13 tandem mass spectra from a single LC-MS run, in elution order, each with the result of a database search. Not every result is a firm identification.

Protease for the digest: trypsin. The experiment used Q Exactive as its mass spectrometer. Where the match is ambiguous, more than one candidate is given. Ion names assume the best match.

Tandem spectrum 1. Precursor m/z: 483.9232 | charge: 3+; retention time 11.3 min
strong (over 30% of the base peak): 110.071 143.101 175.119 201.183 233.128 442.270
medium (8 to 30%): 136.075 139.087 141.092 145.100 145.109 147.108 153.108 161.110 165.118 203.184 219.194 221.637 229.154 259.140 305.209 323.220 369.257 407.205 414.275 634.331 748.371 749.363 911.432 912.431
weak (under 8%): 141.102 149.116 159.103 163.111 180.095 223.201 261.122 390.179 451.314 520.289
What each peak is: 110.071 Imm-H, 136.075 Imm-Y, 175.119 y1, 221.637 b1(2+), 233.128 int. PY-CO, 259.140 y2-NH3, 261.122 int. PY, 305.209 intact tag, 390.179 y3-NH3, 407.205 y3, 414.275 a1, 442.270 b1, 520.289 y4, 634.331 y5, 748.371 y6, 911.432 y7
Top hit: [+304.2054]-HPYNNIMTR
Reliability: very strong
Bond coverage: 7 of 8 | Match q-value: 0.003 | Protein match: Activating signal cointegrator 1 complex subunit 3 (RIG-I, F8QPI3) | Residues: 393-401

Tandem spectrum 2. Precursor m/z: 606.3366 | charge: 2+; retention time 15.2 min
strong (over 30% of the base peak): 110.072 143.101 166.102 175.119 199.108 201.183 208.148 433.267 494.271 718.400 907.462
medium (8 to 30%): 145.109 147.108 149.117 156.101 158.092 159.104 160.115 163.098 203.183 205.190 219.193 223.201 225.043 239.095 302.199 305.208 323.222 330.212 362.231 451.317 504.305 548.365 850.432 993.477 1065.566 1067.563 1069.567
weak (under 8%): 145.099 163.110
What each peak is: 158.092 y1-NH3, 175.119 y1, 305.208 intact tag, 362.231 b1, 433.267 b2, 494.271 y4, 504.305 b3, 718.400 b5, 850.432 y8
Top hit: [+304.2054]-GAAVDFTAR
Reliability: moderate

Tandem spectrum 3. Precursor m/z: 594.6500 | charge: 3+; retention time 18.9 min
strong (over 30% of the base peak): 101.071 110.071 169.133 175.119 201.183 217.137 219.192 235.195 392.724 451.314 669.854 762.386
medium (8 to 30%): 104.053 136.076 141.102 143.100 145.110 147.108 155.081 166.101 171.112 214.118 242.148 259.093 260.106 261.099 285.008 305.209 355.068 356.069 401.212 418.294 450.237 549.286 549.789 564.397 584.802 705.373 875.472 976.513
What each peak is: nothing assigned
Top hit: no confident match

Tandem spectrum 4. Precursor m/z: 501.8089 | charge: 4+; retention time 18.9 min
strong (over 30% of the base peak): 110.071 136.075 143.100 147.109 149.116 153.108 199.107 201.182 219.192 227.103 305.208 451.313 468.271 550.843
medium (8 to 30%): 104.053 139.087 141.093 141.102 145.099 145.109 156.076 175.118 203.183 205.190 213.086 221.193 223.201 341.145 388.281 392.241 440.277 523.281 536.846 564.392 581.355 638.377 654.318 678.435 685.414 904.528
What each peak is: 136.075 Imm-Y, 305.208 intact tag, 341.145 int. PEN, 440.277 a1, 451.313 y1, 468.271 b1, 550.843 b4(2+), 564.392 y2, 581.355 b2, 678.435 y3, 904.528 y5
Top hit: [+304.2054]-YISK[+304.2054]PENLK[+304.2054]
Reliability: strong
Bond coverage: 6 of 8 | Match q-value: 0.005

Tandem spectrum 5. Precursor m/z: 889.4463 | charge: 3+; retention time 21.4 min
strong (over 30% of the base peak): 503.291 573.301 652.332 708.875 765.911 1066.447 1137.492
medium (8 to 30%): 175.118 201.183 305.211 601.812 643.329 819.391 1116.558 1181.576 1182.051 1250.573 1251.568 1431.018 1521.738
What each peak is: 175.118 y1, 305.211 intact tag, 503.291 y4, 573.301 b7(2+), 601.812 b8(2+), 643.329 b9-H2O(2+), 652.332 b9(2+), 708.875 b10(2+), 819.391 y7, 1066.447 y9, 1137.492 y10, 1250.573 y11, 1251.568 y11 M+1, 1521.738 y14
Top hit: [+304.2054]-MVRPNQDGTLIASC[+57.0215]SNDQTVR
Reliability: strong
Bond coverage: 9 of 20 | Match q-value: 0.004

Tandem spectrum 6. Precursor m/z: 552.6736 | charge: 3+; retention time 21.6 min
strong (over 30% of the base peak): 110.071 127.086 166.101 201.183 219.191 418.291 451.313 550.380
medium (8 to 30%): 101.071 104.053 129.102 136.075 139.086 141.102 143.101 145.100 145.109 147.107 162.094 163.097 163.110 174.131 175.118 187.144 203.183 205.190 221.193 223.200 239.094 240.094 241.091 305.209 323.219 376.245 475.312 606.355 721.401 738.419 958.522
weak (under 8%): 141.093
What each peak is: nothing assigned
Top hit: not identified

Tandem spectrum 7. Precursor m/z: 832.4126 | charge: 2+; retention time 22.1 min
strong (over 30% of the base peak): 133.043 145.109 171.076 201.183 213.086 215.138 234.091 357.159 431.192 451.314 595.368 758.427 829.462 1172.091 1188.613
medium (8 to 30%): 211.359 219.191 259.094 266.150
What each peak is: nothing assigned
Top hit: unknown

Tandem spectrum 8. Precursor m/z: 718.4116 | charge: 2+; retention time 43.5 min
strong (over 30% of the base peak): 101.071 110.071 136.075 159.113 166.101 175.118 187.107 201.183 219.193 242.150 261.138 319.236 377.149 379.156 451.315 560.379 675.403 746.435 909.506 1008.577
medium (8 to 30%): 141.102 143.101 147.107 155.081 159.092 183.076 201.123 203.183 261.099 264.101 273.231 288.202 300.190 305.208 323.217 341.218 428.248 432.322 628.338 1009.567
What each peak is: nothing assigned
Top hit: none found

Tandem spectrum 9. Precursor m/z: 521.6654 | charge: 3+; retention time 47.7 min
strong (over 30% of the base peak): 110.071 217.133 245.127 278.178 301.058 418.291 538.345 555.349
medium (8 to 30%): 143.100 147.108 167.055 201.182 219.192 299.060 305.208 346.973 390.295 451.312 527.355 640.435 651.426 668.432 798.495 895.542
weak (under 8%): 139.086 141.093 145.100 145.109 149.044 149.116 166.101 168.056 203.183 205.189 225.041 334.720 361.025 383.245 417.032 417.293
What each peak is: 110.071 Imm-H, 217.133 int. PF-CO, 245.127 int. PF, 278.178 b2(2+), 305.208 intact tag, 334.720 b3(2+), 383.245 b4(2+), 390.295 a1, 418.291 b1, 451.312 y1, 527.355 a2, 538.345 y2, 555.349 b2, 640.435 a3, 651.426 y3, 668.432 b3, 798.495 y4, 895.542 y5
Top hit: [+304.2054]-IHIPFISK[+304.2054]
Reliability: strong
Bond coverage: 7 of 7 | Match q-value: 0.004

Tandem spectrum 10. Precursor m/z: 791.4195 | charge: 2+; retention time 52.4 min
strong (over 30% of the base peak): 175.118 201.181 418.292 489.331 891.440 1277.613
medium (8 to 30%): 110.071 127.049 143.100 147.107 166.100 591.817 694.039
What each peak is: nothing assigned
Top hit: not identified

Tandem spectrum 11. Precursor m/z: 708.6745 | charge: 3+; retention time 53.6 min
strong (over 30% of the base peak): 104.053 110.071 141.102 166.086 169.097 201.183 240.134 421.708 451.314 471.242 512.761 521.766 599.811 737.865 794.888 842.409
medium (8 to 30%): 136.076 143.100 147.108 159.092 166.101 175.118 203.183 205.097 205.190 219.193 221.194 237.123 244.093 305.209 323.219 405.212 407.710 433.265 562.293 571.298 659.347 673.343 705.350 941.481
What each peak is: nothing assigned
Top hit: no peptide assigned

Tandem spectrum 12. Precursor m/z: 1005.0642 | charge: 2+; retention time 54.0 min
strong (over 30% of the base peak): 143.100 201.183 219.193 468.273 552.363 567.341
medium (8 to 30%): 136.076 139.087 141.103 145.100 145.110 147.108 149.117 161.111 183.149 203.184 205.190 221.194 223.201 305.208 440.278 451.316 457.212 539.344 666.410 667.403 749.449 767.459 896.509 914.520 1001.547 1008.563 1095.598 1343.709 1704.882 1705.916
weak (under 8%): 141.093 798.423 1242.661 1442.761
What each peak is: 136.076 Imm-Y, 440.278 a1, 451.316 y1, 468.273 b1, 539.344 a2, 567.341 b2, 666.410 y3, 749.449 b4-H2O, 767.459 b4, 1242.661 y8, 1343.709 b9, 1442.761 y10
Top hit: [+304.2054]-YVTVQPYTSQSK[+304.2054]
Reliability: weak

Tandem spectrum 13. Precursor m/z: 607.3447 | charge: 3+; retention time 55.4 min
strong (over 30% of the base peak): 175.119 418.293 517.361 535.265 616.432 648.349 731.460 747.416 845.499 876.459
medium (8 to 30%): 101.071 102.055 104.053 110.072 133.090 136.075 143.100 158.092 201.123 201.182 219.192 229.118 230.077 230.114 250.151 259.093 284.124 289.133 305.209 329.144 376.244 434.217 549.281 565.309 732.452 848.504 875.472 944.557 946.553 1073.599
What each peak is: 101.071 Imm-Q, 102.055 Imm-E, 104.053 Imm-M, 158.092 y1-NH3, 175.119 y1, 201.123 int. VE-CO, 229.118 int. VE, 230.114 int. TQ, 289.133 y2-NH3, 305.209 intact tag, 329.144 int. NVD, 418.293 b1, 434.217 y3, 517.361 b2, 535.265 y4, 616.432 b3, 648.349 y5, 747.416 y6, 1073.599 b7
Top hit: [+304.2054]-LVVENVDVLTQMR
Reliability: very strong
Bond coverage: 8 of 12 | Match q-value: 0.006